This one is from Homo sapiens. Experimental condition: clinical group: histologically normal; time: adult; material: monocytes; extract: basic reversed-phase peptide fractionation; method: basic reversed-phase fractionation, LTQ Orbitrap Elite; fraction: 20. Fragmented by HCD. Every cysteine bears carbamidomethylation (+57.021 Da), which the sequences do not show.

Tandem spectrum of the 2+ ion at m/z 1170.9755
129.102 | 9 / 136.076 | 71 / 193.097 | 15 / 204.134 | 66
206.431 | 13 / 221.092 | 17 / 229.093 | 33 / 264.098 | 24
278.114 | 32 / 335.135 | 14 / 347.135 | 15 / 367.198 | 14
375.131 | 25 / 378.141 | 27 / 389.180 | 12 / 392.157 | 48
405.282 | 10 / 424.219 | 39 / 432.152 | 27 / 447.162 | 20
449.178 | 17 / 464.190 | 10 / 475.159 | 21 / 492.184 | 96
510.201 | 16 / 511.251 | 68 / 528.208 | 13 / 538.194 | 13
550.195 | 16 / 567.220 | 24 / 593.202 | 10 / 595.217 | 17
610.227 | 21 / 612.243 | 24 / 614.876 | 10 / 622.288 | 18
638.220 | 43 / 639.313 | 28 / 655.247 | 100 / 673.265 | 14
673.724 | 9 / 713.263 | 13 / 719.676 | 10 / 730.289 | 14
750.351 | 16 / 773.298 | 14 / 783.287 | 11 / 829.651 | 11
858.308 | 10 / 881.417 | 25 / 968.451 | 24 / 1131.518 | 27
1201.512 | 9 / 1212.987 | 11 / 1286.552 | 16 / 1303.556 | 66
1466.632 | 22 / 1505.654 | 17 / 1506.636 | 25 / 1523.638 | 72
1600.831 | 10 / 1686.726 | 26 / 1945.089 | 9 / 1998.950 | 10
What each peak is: 129.102 y1-H2O | 136.076 immonium Y | 193.097 YG-CO internal | 204.134 y2 | 221.092 YG internal | 229.093 NN internal | 264.098 b2 | 278.114 YN internal | 367.198 y3 | 378.141 b3 | 392.157 YNN internal | 424.219 y4 | 464.190 a4 | 475.159 b4-NH3 | 492.184 b4 | 511.251 y5 | 622.288 y6-NH3 | 638.220 b5-NH3 | 639.313 y6 | 655.247 b5 | 858.308 b7-NH3 | 881.417 y8 | 968.451 y9 | 1303.556 y12 | 1466.632 y13 | 1523.638 y14
Possible identities: {"(+43.01)-GYNNYYGYGDYSNQQSGYGK": 0.99}
Mods: carbamylation on the N-terminus
Formula: C103H133N27O37
Monoisotopic mass: 2339.9356 Da
Bond coverage: 14 of 19
Taxon: Homo sapiens
Observed mass: 2339.936 Da
Residues the ladder does not order: G1-Y2, G9-Y11, N13-Q14, G19-K20